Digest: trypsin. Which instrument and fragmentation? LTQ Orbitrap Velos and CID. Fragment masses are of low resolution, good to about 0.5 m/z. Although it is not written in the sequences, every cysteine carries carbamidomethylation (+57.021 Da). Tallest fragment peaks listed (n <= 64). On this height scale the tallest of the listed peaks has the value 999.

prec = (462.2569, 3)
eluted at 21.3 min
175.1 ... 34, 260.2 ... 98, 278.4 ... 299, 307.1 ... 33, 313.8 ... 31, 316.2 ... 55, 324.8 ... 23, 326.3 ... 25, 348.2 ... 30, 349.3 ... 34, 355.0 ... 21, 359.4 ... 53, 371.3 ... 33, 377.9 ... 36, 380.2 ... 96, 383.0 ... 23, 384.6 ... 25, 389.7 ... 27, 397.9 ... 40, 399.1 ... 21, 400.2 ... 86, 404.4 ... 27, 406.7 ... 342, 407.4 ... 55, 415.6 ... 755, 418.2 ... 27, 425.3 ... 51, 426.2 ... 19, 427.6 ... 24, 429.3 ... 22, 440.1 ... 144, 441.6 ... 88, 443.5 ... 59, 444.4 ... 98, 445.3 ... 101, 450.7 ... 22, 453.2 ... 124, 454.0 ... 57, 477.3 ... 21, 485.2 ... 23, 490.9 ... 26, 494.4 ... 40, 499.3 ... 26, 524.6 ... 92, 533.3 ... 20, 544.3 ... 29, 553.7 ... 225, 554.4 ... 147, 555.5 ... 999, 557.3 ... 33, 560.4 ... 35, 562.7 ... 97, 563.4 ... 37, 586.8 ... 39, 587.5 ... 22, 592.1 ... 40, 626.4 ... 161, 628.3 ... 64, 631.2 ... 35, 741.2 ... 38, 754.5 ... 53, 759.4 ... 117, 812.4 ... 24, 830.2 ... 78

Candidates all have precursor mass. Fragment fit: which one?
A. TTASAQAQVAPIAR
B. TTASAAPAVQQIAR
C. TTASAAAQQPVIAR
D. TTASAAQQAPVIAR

Option D. b and y ions matched: 11 for A, 5 for B, 9 for C and 14 for D.

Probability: 99%
Assigned peaks:
y5: 555.5
b9²⁺: 415.6
b9-H2O²⁺: 406.7
y5²⁺: 278.4
y6: 626.4
b8: 759.4
b8²⁺: 380.2
y8²⁺: 441.6
b7²⁺: 316.2
y7: 754.5
y3: 359.4
y12²⁺: 592.1
y7²⁺: 377.9
b9-H2O: 812.4
b6-H2O: 485.2
y9²⁺: 477.3